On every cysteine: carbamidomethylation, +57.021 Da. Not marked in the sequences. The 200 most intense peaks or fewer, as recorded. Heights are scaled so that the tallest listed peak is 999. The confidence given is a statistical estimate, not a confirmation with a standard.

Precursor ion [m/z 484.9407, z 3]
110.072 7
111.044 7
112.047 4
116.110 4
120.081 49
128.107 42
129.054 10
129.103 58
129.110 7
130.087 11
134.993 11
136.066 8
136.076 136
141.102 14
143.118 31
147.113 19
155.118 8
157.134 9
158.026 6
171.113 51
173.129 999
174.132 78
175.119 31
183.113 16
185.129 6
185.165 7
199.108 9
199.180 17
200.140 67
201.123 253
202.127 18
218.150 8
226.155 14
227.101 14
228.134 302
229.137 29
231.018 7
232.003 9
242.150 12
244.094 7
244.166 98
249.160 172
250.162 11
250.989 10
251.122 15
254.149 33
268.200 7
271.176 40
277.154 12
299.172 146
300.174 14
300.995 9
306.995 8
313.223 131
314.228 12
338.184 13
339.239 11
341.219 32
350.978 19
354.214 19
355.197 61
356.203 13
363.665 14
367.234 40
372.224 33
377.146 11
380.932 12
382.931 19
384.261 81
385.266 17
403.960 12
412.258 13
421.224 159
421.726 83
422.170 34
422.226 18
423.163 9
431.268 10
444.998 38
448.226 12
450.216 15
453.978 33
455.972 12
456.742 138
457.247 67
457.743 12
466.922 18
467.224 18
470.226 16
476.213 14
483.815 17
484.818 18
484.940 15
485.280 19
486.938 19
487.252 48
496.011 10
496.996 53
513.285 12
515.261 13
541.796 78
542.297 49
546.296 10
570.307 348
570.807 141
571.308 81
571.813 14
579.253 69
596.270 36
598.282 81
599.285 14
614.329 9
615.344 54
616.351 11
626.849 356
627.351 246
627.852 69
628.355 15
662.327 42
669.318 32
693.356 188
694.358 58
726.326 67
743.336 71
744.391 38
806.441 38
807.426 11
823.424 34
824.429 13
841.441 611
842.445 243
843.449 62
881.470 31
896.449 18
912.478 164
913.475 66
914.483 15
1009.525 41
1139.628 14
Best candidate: SILGGLAPEKDQPK
Conf.: confident
Calculated monoisotopic mass: 1451.7984 Da
Protein's organism: Homo sapiens
Measured neutral mass: 1451.800 Da
Order taken from the database: S1-I2
Fragment annotation: 147.113 [y1+], 244.166 [y2+], 372.224 [y3+], 487.252 [y4+], 615.344 [y5+], 744.391 [y6+], 841.441 [y7+], 421.224 [y7++], 912.478 [y8+], 456.742 [y8++], 513.285 [y9++], 541.796 [y10++], 570.307 [y11++], 626.849 [y12++], 201.123 [b2+], 129.103 [y1-H2O+], 130.087 [y1-NH3+], 226.155 [y2-H2O+], 354.214 [y3-H2O+], 355.197 [y3-NH3+], 470.226 [y4-NH3+], 299.172 [y5-H2O++], 823.424 [y7-H2O+], 448.226 [y8-NH3++], 183.113 [b2-H2O+], 173.129 [a2+], 484.940 [precursor+++], 143.118 [int(LG-CO)], 157.134 [int(LA-CO)], 171.113 [int(LG)], 185.129 [int(LA)], 199.108 [int(PE-CO)], 227.101 [int(PE)], 228.134 [int(LGG)], 242.150 [int(GLA)], 244.094 [int(DQ)], 341.219 [int(ILGG)], 598.282 [int(PEKDQ)], 174.132 [a2+ iso1], 202.127 [b2+ iso1], 229.137 [int(LGG) iso1], 356.203 [y3-NH3+ iso1], 421.726 [y7++ iso1], 422.226 [y7++ iso2], 457.247 [y8++ iso1], 542.297 [y10++ iso1], 570.807 [y11++ iso1], 571.308 [y11++ iso2], 571.813 [y11++ iso3], 599.285 [int(PEKDQ) iso1], 616.351 [y5+ iso1], 627.351 [y12++ iso1], 627.852 [y12++ iso2], 628.355 [y12++ iso3], 824.429 [y7-H2O+ iso1], 842.445 [y7+ iso1], 843.449 [y7+ iso2], 913.475 [y8+ iso1], 914.483 [y8+ iso2]

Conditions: Sampled organism(s): Homo sapiens. Fragmentation type: HCD.